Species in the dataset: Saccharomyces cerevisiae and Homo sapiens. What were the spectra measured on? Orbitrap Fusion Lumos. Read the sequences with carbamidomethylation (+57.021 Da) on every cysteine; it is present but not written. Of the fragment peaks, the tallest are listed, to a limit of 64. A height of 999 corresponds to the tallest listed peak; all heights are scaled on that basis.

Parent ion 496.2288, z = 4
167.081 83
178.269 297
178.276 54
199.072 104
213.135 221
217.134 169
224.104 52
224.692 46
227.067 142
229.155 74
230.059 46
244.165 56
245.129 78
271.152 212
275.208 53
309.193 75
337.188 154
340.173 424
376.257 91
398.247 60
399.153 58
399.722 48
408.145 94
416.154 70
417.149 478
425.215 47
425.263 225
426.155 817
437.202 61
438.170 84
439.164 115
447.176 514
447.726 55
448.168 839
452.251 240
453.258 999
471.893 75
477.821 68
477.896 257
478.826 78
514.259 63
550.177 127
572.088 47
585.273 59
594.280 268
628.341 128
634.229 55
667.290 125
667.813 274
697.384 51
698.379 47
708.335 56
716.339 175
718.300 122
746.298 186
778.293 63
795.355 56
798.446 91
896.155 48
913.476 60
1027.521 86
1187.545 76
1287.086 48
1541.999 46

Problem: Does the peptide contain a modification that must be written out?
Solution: Yes, record phosphorylation on S3.

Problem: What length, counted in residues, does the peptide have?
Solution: Its length is 16 residues.

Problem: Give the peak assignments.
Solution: [(275.21, "y2"), (376.26, "y3"), (628.34, "y5"), (798.45, "y7"), (399.72, "y7^2+"), (913.48, "y8"), (1027.52, "y9"), (514.26, "y9^2+"), (1187.55, "y10"), (594.28, "y10^2+"), (667.81, "y11^2+"), (716.34, "y12^2+"), (477.90, "y12^3+"), (271.15, "b2"), (795.36, "b6"), (585.27, "y10-H2O^2+"), (340.17, "b3-H3PO4"), (453.26, "b4-H3PO4"), (697.38, "b6-H3PO4"), (634.23, "int(PFCND)"), (698.38, "b6-H3PO4 13C")]

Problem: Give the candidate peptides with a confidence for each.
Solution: RNS[+79.9663]IPFCNDGIHDTKK (near certain)

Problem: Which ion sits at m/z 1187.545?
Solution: m/z 1187.545, ion y10, the last 10 residues (CNDGIHDTKK), charge 1+.